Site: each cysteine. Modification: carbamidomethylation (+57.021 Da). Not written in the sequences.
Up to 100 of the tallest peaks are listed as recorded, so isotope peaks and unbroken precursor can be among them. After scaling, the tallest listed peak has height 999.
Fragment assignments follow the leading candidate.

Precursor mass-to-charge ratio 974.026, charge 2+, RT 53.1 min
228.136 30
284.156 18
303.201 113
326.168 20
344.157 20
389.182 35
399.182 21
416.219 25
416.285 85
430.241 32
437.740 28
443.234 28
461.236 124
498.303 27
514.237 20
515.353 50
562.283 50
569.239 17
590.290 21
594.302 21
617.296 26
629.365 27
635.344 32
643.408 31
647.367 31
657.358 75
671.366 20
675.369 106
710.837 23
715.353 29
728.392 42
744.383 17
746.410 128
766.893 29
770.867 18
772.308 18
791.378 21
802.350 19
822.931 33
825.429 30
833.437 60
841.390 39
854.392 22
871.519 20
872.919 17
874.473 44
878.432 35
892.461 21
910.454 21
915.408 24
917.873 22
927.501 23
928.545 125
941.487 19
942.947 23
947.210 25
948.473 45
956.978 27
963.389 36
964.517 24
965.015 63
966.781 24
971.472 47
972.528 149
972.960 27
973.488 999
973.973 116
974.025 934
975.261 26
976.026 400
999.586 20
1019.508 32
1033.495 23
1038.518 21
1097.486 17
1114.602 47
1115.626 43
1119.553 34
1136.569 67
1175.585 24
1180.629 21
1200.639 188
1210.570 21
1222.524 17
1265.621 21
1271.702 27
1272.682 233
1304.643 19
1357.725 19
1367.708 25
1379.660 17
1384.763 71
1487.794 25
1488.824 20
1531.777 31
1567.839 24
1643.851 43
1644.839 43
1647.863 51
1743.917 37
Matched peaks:
* 303.201 = y3+
* 416.285 = y4+
* 515.353 = y5+
* 643.408 = y7+
* 871.519 = y9+
* 928.545 = y10+
* 999.586 = y11+
* 1114.602 = y12+
* 1272.682 = y14+
* 825.429 = y17++
* 461.236 = b4+
* 562.283 = b5+
* 675.369 = b6+
* 746.410 = b7+
* 833.437 = b8+
* 948.473 = b9+
* 1019.508 = b10+
* 1175.585 = b12+
* 1304.643 = b13+
* 1531.777 = b16+
* 1743.917 = b18+
* 443.234 = b4-H2O+
* 657.358 = b6-H2O+
* 728.392 = b7-H2O+
* 965.015 = p-H2O++
* 974.025 = p++
Interpretation: TPVYTIASN(+0.98)AGVEGAVIVGK
Confidence: probable
Molecular formula: C87H143N21O29
Monoisotopic mass: 1946.0361 Da
Matched intensity: 41%
Cleavages seen: 15 of 19
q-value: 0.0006
Order not fixed by the main ion series: T1-V3, G14-A15, G19-K20

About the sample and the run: Sample species: Arabidopsis thaliana. The sample: extract: IgG bead affinity purification, in-gel tryptic digest. Proteins were cut into peptides with trypsin. Data acquired on maXis.